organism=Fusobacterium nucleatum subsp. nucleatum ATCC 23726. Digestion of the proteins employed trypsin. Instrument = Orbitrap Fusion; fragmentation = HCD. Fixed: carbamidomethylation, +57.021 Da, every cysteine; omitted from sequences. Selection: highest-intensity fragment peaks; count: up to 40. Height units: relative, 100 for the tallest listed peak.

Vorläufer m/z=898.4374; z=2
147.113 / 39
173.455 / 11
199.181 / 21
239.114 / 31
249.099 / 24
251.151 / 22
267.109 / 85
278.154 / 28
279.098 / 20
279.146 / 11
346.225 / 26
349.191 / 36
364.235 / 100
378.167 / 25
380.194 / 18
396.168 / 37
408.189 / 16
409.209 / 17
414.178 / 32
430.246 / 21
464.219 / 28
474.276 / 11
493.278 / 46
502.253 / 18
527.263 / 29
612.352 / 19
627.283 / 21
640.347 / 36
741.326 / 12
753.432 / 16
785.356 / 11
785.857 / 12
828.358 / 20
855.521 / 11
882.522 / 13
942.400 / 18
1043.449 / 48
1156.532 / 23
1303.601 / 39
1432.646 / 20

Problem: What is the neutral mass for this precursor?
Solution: Using (m/z − 1.00728) × 2, the mass is 1794.860 Da.

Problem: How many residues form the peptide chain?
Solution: Residue count: 15.

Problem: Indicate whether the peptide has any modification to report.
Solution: No.

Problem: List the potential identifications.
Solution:
  IIHEFITNSNYDAMK - confident, 99%

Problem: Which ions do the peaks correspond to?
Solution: b3 364.235; HE internal 267.109; y9 1043.449; b4 493.278; y1 147.113; y11 1303.601; HEF-H2O internal 396.168; b5 640.347; y3 349.191; HEF internal 414.178; HE-CO internal 239.114; IHEF internal 527.263; y2 278.154; y4 464.219; b3-H2O 346.225; HE-H2O internal 249.099; y10 1156.532; IH internal 251.151; a2 199.181; y5 627.283; y7 828.358; YD internal 279.098; y12 1432.646; a5 612.352; IHE internal 380.194; y8 942.400; b6 753.432; y13 2+ M+1 785.857; y6 741.326; y13 2+ 785.356

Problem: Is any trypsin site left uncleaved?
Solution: No, none.